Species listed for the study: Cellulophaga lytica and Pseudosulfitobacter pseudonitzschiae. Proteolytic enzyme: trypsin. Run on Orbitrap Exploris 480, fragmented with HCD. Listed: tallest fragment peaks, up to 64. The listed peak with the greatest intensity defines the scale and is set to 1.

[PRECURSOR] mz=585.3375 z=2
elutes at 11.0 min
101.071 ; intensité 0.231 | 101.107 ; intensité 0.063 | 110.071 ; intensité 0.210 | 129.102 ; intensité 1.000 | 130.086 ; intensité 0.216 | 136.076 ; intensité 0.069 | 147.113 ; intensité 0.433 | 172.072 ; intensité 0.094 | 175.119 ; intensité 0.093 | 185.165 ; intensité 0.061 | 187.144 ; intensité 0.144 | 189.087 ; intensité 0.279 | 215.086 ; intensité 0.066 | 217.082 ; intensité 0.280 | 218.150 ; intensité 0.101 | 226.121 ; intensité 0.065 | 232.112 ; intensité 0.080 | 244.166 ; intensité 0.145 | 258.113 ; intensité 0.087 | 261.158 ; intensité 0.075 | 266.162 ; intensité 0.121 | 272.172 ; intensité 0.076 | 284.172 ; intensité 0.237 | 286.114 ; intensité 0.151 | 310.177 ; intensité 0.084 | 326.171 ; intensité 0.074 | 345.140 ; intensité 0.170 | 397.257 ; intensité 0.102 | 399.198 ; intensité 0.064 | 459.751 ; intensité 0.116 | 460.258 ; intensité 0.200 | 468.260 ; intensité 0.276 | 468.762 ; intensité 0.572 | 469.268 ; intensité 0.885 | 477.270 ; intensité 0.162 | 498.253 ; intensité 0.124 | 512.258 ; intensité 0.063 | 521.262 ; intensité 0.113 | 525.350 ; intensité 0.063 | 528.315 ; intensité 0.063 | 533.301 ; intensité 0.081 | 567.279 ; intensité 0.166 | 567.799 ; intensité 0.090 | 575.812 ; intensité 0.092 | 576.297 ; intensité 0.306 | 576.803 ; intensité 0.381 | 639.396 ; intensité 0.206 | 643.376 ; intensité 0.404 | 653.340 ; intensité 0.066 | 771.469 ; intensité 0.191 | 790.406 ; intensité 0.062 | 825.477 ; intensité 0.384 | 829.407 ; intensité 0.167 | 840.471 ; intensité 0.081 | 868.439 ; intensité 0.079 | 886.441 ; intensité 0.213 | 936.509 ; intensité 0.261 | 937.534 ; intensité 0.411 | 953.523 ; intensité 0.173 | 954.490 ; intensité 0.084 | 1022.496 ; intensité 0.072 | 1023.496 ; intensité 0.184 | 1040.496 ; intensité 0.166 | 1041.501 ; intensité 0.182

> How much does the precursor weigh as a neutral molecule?
The calculation (m/z − 1.00728) × 2 returns 1168.660 Da.

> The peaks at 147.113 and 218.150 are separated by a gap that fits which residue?
The difference is 71.037, which corresponds to alanine (A), residue mass 71.037.

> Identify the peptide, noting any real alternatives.
  NGNIKPNLTAK: 0.99

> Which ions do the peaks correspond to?
y1-18 129.102; y1 147.113; y6 643.376; y1-17 130.086; y7 771.469; b3 286.114; y2 218.150; b2 172.072; b4 399.198; immonium K 101.107; y10(2+) 528.315
Likely also present: SEQWNKLHK (2+), giving b2 217.082; y2 284.172; b3 345.140; y3 397.257; y4 525.350; y5 639.396; y6 825.477; b7 886.441; b8 1023.496